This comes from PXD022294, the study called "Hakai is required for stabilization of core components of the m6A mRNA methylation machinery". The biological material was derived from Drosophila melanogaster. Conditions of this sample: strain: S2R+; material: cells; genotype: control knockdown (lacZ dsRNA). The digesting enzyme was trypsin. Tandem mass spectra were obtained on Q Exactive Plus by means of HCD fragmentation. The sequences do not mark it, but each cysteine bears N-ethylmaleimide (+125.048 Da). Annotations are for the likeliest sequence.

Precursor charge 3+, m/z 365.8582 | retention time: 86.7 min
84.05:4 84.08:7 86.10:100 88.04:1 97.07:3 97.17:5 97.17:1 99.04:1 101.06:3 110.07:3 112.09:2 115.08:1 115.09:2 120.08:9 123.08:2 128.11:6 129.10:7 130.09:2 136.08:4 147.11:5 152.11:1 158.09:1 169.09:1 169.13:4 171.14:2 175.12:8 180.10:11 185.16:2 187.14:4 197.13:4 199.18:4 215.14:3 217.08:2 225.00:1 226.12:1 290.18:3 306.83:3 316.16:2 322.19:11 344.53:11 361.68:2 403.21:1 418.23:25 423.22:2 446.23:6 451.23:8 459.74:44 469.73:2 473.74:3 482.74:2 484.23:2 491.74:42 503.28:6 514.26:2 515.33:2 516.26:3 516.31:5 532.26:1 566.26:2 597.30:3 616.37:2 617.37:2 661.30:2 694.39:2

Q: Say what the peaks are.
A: imm(L/I) at 86.10; y7-CH4SO^2 at 459.74; y7^2 at 491.74; y6^2 at 418.23; y2 at 322.19; prec-CH4SO^3 at 344.53; imm(F) at 120.08; y1 at 175.12; y3 at 451.23; imm(E-H2O) at 84.05; b2-CH4SO at 197.13; imm(R-NH3) at 112.09; y4 at 566.26; y5^2 at 361.68; internal LRDE at 514.26; y7-H2O^2 at 482.74; internal M(+15.99)LRD at 532.26; y1-NH3 at 158.09; imm(D) at 88.04; y3^2 at 226.12

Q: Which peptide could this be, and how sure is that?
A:
* IM(+15.99)LRDEFR, 99%

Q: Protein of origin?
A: Unconventional myosin IC (Myo61F, Q23979), residues 506 to 513 (not unique: other genes encoding it, 1).

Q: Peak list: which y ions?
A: y1, y2, y3, y4, y5, y6 and y7.

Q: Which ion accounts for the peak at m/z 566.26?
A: The ion y4 accounts for m/z 566.26: the last 4 residues (DEFR), charge 1+.

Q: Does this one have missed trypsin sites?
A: The number of missed sites is 1: after R4.